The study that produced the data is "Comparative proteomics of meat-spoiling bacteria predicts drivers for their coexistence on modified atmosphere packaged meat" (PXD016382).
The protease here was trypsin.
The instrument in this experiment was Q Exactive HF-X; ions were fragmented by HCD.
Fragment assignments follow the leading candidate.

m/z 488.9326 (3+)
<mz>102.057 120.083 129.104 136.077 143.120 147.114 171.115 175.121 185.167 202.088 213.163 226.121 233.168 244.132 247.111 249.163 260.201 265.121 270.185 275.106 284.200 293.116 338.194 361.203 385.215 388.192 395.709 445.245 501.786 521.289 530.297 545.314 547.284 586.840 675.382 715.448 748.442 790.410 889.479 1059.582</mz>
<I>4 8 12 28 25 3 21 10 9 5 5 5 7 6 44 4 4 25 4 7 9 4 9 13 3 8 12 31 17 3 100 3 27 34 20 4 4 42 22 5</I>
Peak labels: 175.121 [y1], 361.203 [y2], 547.284 [y3], 338.194 [y4++], 395.709 [y5++], 889.479 [y6], 445.245 [y6++], 501.786 [y7++], 1059.582 [y8], 530.297 [y8++], 586.840 [y9++], 293.116 [b2], 675.382 [b6], 790.410 [b7], 521.289 [y8-H2O++], 275.106 [b2-H2O], 388.192 [b3-H2O], 102.057 [a1], 265.121 [a2], 143.120 [LG-CO internal], 171.115 [LG internal], 185.167 [LV-CO internal], 213.163 [LV internal], 244.132 [DK internal], 270.185 [GLV internal], 284.200 [LGL internal], 385.215 [GLVD internal], 136.077 [immonium Y]
Best match: EYLGLVDKWWR, 0.99
Modified residues: none
Calculated monoisotopic mass: 1463.7561 Da
Precursor error: +13.5 ppm
Matched intensity: 83%
Bond coverage: 9 of 10
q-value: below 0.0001
Stretches of unproven order: E1-Y2